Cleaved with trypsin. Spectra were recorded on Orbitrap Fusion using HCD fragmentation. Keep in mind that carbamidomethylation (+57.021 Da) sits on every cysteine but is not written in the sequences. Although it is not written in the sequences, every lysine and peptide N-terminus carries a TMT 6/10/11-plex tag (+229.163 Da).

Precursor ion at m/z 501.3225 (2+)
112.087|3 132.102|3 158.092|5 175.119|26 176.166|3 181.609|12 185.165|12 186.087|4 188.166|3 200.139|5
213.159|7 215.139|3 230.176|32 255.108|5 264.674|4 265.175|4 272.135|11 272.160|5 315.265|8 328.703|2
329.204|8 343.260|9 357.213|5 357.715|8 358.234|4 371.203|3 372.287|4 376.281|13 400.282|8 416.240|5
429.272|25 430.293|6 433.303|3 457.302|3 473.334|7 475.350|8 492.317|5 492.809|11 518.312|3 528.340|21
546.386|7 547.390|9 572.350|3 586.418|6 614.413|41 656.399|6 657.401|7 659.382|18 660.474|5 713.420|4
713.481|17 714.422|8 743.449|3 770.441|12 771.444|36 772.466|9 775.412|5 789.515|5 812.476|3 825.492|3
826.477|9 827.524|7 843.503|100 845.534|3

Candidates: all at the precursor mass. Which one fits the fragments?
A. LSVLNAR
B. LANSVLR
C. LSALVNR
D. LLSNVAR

Final answer: C, LSALVNR.

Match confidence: 95%
Ions assigned: y(1) 175.119, y(5) 572.350, y(6) 659.382, b(1) 343.260, b(2) 430.293, b(4) 614.413, b(5) 713.481, b(6) 827.524, y(1)-NH3 158.092, y(2)-NH3 272.135, y(3)-NH3 371.203, a(1) 315.265, a(3) 473.334, a(4) 586.418, prec-H2O++ 492.317, prec-NH3++ 492.809, internal SAL 272.160, imm R-NH3 112.087